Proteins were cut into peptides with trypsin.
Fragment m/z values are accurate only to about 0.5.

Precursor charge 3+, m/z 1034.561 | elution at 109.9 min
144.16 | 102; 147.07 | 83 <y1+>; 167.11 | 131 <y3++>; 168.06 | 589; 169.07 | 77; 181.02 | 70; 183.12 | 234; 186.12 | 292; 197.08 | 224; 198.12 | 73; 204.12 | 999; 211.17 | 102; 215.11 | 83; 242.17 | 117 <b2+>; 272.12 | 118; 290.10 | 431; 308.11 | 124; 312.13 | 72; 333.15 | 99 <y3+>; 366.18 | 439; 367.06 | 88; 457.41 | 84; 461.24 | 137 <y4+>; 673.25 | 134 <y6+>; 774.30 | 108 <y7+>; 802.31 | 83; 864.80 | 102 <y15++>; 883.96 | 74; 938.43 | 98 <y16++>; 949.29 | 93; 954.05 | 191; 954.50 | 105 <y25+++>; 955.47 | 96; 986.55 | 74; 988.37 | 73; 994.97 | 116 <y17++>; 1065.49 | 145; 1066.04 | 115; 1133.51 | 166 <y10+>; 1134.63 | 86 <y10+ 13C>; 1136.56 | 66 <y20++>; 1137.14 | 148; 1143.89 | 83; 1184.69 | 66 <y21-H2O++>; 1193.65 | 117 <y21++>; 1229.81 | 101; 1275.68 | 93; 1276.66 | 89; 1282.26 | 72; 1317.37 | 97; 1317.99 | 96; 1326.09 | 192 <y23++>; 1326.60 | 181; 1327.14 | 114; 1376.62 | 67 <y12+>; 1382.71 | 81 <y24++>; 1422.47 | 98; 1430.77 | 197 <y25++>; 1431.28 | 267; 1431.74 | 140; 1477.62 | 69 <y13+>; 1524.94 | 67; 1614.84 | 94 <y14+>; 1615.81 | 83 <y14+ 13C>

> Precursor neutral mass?
Using (m/z − 1.00728) × 3, the mass is 3100.661 Da.

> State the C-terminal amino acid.
Lysine [K].

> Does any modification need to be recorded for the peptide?
No modification to report.

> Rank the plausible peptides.
KIPITYNNGILFIHTDKPVYTPDQSVK 0.99